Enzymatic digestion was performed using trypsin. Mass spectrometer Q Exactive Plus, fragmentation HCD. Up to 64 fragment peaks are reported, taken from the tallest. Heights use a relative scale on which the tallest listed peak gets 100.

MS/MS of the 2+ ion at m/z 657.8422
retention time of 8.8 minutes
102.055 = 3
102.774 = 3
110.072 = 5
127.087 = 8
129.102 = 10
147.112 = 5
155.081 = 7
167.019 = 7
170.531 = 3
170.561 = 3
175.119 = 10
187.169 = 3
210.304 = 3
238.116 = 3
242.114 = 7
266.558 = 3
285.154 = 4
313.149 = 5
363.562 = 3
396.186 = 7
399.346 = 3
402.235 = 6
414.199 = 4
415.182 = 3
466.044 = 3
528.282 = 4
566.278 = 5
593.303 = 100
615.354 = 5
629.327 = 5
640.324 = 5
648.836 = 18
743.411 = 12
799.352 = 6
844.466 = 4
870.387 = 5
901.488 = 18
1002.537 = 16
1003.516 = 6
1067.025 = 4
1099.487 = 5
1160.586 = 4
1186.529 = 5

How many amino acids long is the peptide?
It contains 15 residues.

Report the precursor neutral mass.
From (m/z − 1.00728) × 2 we get 1313.670 Da.

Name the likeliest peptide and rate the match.
GPSATGTGAGRPASK (confidence 99%)

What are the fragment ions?
127.09,a2+
129.10,y1-H2O+
147.11,y1+
155.08,b2+
242.11,b3+
285.15,a4+
313.15,b4+
396.19,b5-H2O+
402.24,y4+
414.20,b5+
528.28,y12-H2O++
615.35,y6+
629.33,y14++
648.84,p-H2O++
743.41,y8+
844.47,y9+
901.49,y10+
1002.54,y11+
1160.59,y13+